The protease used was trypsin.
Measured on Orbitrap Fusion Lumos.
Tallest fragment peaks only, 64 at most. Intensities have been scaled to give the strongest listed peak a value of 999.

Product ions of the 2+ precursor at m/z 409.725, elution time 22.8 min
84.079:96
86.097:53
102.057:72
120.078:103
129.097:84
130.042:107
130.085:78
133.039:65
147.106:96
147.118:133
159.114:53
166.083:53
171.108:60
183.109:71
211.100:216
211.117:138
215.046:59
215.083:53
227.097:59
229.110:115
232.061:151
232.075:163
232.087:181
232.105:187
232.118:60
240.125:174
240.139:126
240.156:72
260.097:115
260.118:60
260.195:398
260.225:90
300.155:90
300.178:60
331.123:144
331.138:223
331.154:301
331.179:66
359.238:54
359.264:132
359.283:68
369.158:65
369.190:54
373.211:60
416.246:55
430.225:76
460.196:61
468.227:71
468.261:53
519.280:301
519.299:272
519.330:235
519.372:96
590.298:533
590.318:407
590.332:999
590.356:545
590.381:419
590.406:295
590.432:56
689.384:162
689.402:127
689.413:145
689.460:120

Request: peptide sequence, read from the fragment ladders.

Converting the precursor at m/z 409.725 (2+) to neutral mass gives 817.435 Da.

y-ion series, C-terminus onward, starting at 19.018 (water plus a proton):
y1 147.118: +128.100 = K
y2 260.195: +113.077 = L/I
y3 359.264: +99.069 = V
y4 519.299: +160.035 = C(+57.02)
y5 590.332: +71.033 = A
y6 689.402: +99.070 = V
Difference between MH+ and the last y ion: 129.04 = tentatively E

b ladder (N-terminus first), start = proton (1.007):
b2 229.110: +228.103 = perhaps D + L/I, or E + V, or M + P, or N + N (order unknown)
b3 300.155: +71.045 = A
b4 460.196: +160.041 = C(+57.02)
Step from the final b ion to the whole peptide (MH+ - H2O): 340.24 = a stretch that the mass alone does not identify

These singly charged ions give only part of the sequence: (129.04 Da)VAC(cam)VLK. Mass does not tell L from I, so L stands for either.

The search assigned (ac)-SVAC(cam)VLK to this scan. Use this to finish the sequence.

129.04: (ac)-S, 129.043 by calculation
Whole peptide: calculated 817.437 Da, measured 817.435.

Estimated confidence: 0.99
Fragment ions:
  590.332 y5
  260.195 y2
  519.299 y4
  331.138 int(VAC(cam))
  211.100 b2-18
  147.118 y1
  359.264 y3
  689.402 y6
  229.110 b2
  84.079 imm(K-17)
  300.155 b3
  130.085 y1-17
  102.057 a1
  133.039 imm(C(cam))
  460.196 b4
  86.097 imm(L/I)